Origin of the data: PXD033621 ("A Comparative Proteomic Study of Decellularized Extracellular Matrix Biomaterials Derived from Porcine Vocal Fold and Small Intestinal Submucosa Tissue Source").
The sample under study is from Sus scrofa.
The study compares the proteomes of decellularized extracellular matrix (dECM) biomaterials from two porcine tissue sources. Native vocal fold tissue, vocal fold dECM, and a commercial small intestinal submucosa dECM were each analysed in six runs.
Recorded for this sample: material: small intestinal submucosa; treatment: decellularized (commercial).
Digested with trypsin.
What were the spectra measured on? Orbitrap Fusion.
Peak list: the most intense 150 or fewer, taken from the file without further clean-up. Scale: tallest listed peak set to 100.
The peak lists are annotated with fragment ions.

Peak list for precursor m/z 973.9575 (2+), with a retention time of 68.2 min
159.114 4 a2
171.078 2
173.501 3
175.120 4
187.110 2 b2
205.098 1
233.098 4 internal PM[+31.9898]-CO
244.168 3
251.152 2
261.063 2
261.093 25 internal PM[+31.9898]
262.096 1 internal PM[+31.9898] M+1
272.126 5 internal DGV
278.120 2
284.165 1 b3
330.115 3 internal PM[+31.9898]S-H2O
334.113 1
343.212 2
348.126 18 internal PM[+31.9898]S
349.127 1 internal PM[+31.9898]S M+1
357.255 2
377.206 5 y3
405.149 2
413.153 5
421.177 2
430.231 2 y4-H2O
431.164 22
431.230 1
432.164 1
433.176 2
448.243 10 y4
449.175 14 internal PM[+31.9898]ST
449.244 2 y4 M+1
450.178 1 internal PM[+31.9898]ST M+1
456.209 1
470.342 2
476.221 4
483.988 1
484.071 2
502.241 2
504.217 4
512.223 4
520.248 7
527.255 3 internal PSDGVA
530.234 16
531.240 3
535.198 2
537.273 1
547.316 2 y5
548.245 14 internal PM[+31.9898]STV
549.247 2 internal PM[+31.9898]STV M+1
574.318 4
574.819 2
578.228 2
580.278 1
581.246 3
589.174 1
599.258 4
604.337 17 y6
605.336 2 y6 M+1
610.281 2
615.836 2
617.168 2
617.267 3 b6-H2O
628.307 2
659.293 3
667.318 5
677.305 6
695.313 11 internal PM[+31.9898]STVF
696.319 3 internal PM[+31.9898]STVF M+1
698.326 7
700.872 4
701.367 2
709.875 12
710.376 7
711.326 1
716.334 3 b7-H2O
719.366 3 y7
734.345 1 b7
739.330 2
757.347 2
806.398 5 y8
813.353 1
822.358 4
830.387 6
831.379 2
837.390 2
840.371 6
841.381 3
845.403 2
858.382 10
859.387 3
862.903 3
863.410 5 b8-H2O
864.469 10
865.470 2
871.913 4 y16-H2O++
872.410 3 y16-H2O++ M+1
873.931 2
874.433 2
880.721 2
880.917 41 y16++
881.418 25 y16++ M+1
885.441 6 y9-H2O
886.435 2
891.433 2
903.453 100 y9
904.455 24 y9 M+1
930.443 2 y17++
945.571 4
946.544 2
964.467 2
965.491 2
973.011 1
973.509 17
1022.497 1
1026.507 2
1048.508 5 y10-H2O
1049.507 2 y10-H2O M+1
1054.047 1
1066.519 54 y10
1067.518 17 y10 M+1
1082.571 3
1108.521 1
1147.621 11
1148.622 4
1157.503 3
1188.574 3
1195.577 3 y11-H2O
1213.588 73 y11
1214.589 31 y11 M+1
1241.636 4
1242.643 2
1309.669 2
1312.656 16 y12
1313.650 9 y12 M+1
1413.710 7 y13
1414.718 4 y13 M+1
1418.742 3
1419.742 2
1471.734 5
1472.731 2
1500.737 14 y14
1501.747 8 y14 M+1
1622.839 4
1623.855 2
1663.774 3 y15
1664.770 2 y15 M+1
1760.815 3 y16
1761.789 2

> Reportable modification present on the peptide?
Yes, the peptide carries dioxidation on M4.

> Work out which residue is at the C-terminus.
Lysine, symbol K.

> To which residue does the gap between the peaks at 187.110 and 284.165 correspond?
Delta = 97.055; match: proline (P) (residue mass 97.053).

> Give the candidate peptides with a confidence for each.
#1 SVPM[+31.9898]STVFYPSDGVATEK | 90%

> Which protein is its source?
Transketolase (TKT, A0A8D2BKD7), residues 551 to 568 (not unique: other genes encoding it, 3).

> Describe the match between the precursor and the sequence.
The theoretical m/z is 973.9562, which gives an error of +1.3 ppm.

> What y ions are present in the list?
y3, y4, y5, y6, y7, y8, y9, y10, y11, y12, y13, y14, y15, y16 and y17.

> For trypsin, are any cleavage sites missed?
None.